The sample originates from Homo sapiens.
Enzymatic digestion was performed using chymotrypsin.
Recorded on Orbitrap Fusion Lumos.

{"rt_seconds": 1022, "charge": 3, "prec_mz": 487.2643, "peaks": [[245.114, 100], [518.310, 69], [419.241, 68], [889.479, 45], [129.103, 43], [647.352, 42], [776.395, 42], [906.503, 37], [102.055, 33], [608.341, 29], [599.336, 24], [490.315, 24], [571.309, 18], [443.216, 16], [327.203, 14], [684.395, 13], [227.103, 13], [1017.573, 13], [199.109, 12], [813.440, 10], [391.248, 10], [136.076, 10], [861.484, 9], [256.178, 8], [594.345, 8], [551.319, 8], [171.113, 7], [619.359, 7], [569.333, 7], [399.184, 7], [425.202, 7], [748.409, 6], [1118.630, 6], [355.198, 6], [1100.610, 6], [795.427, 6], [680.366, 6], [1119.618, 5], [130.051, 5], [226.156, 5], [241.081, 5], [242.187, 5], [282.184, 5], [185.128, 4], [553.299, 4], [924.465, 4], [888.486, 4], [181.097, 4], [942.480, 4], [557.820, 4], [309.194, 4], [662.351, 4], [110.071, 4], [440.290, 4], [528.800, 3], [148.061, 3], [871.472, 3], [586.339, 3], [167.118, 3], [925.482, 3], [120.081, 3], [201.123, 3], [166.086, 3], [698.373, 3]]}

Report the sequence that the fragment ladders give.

At charge 3+, a precursor m/z of 487.2643 gives a neutral mass of 1458.771 Da.

y ladder from the C-terminus, baseline water + proton = 19.018:
y1 148.061: +129.043 = E
y2 245.114: +97.053 = P
y4 443.216: +198.102 = a mass that would fit P + T
y5 571.309: +128.093 = K
y6 684.395: +113.086 = L/I
y7 813.440: +129.045 = E
y8 942.480: +129.040 = E
Going from the last y ion to the whole peptide (MH+): 517.30 = an unassigned stretch

b series read N-terminus first; origin at a proton (1.007):
b2 256.178: +255.171 = a mass that would fit R + V
b3 419.241: +163.063 = Y
b4 518.310: +99.069 = V
b5 647.352: +129.042 = E
b6 776.395: +129.043 = E
b7 889.479: +113.084 = L/I
b8 1017.573: +128.094 = K

These steps get as far as <gap 255.171>YVEELK<gap 198.102>PE, leaving the gaps open. Any L could be I.

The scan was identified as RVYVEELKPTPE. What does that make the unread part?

255.171 = RV (calculated 255.170)
198.102 = PT (calculated 198.100)
Peptide mass: 1458.772 Da (calculated).

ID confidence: 99%
Peak annotations: imm(E) = 102.055, b2-NH3++ = 120.081, y1-H2O = 130.051, imm(Y) = 136.076, y1 = 148.061, PT-CO internal = 171.113, PT-H2O internal = 181.097, PT internal = 199.109, KP internal = 226.156, y2-H2O = 227.103, LK internal = 242.187, y2 = 245.114, b2 = 256.178, KPT-H2O internal = 309.194, KPT internal = 327.203, a3 = 391.248, b3 = 419.241, y4-H2O = 425.202, LKPT internal = 440.290, y4 = 443.216, a4 = 490.315, b4 = 518.310, y5-H2O = 553.299, b9++ = 557.820, y5 = 571.309, b10-H2O++ = 599.336, b10++ = 608.341, a5 = 619.359, b5 = 647.352, y6 = 684.395, b6 = 776.395, y7-H2O = 795.427, y7 = 813.440, a7 = 861.484, b7-H2O = 871.472, b7 = 889.479, y8-H2O = 924.465, y8 = 942.480, b8 = 1017.573